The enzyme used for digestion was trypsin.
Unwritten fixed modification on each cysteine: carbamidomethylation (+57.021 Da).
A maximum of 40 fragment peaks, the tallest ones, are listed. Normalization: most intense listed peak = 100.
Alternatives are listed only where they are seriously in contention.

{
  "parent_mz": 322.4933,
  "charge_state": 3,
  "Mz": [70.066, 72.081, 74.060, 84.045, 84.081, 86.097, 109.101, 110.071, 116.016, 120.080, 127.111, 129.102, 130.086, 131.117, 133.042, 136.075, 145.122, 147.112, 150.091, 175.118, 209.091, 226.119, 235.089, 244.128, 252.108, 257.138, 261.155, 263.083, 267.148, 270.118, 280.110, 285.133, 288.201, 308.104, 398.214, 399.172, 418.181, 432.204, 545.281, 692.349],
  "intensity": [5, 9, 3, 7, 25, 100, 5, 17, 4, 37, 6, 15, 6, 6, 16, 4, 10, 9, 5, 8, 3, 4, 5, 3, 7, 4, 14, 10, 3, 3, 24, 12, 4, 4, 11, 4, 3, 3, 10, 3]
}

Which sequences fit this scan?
{"LCFFHNK": "99%"}

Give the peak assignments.
- immonium L/I, 86.097
- immonium F, 120.080
- immonium K-NH3, 84.081
- internal CF-CO, 280.110
- immonium H, 110.071
- immonium C(cam), 133.042
- y1-H2O, 129.102
- y2, 261.155
- internal FH, 285.133
- y3, 398.214
- y4, 545.281
- y1, 147.112
- internal HN, 252.108
- y1-NH3, 130.086
- internal CF, 308.104
- internal FH-CO, 257.138
- y1^2, 74.060
- y2-NH3, 244.128
- internal FFH, 432.204
- y6-NH3^2, 418.181
- y5, 692.349

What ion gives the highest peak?
The peak at m/z 86.097 is the ion immonium L/I, which here means the immonium ion of leucine or isoleucine.

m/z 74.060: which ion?
The signal at m/z 74.060 is annotated y1^2: the last residue (K), charge 2+.

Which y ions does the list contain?
y1, y2, y3, y4 and y5.